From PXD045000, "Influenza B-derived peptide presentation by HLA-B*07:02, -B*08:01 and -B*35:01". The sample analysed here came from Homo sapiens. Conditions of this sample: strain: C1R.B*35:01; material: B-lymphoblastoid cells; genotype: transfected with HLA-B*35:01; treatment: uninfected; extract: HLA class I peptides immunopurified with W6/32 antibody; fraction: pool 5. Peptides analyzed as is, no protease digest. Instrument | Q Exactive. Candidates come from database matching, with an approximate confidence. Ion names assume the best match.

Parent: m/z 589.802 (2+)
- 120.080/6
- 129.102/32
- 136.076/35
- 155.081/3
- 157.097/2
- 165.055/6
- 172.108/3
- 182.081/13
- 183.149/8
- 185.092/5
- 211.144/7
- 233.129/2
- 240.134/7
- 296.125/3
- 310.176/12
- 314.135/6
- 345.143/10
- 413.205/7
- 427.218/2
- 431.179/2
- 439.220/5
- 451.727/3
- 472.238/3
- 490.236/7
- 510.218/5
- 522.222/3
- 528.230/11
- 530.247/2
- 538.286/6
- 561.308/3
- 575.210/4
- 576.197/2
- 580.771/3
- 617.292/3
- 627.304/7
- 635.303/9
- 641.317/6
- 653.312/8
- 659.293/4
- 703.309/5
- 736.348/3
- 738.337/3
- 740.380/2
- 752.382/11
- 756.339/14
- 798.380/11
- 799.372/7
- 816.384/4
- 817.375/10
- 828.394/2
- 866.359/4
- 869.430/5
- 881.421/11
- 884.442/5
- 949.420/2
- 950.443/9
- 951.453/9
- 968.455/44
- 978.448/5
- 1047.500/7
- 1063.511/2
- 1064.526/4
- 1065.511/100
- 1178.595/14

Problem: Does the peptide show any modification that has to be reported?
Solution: No modifications to list.

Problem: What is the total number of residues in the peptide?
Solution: Residue count: 10.

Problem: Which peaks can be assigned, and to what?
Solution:
- 136.076: immonium Y
- 157.097: int PS-CO
- 182.081: y1
- 183.149: a2
- 185.092: int PS
- 211.144: b2
- 296.125: int PSE-H2O
- 310.176: y2
- 314.135: int PSE
- 413.205: int PSEV
- 427.218: b4
- 431.179: int SEVD
- 439.220: y3
- 472.238: int DVEK
- 528.230: int PSEVD
- 538.286: y4
- 635.303: y5-H2O
- 641.317: b6
- 653.312: y5
- 740.380: b7
- 752.382: y6
- 869.430: b8
- 881.421: y7
- 950.443: y8-H2O
- 951.453: y8-H2O isotope
- 968.455: y8
- 1047.500: y9-H2O
- 1065.511: y9
- 1178.595: parent

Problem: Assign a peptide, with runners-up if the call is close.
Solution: IPSEVDVEKY
Chance of being right: 99%

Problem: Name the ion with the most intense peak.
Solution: The signal at m/z 1065.511 is annotated y9: the last 9 residues (PSEVDVEKY), charge 1+.

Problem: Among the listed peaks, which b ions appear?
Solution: b2, b4, b6, b7 and b8.

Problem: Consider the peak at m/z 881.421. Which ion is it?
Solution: m/z 881.421 = y7; the last 7 residues (EVDVEKY), charge 1+.

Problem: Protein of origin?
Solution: Transcription factor SPT20 homolog (SUPT20H, Q8NEM7), residues 302 to 311.